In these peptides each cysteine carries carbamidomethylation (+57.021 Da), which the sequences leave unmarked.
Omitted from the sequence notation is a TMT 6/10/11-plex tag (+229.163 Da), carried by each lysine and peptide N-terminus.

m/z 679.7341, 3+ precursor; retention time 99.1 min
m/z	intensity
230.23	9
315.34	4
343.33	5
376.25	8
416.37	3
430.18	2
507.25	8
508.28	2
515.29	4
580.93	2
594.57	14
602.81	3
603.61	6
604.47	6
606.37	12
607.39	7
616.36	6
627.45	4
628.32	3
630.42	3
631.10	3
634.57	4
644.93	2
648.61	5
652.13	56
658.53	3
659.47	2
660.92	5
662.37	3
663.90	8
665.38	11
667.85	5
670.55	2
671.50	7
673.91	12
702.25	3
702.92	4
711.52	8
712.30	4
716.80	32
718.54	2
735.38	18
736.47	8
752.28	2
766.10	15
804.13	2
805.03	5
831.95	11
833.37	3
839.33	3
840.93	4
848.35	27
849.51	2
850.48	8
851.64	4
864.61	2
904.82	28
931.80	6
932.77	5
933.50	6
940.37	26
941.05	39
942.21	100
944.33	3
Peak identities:
y1: 376.25
y2: 507.25
y3: 606.37
y4: 735.38
y5: 850.48
y6^2: 604.47
y7^2: 660.92
y8^2: 711.52
y11^2: 848.35
b1: 343.33
b2: 430.18
b4: 616.36
b7^2: 594.57
b8^2: 652.13
b9^2: 716.80
b10^2: 766.10
b11^2: 831.95
y5-NH3: 833.37
precursor-H2O^3: 673.91
y2 iso1: 508.28
y4 iso1: 736.47
y5 iso1: 851.64
Top hit: LSGETLKDEVMK
Assignment confidence: almost certain
Modified residues: only the fixed ones
Molecular formula: C81[13C]12H160N17[15N]3O27S
Calculated monoisotopic mass: 2036.1796 Da
Error: +0.4 ppm
Matched intensity: 44%
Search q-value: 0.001
From protein: Small ribosomal subunit protein uS5 (PAPYR_3438, A0ABQ9YN29)
Location: 88-99
Peptide ends: one end was not made by the enzyme
Order taken from the database: G3-E4

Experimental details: Species of origin: Paratrimastix pyriformis. Recorded for this sample: material: cells; tmt channels: differential centrifugation subcellular fractions (LOPIT). The enzyme used for digestion was trypsin. Note that the data were acquired on Orbitrap Fusion with CID fragmentation. Expect fragment mass errors of up to 0.5 m/z.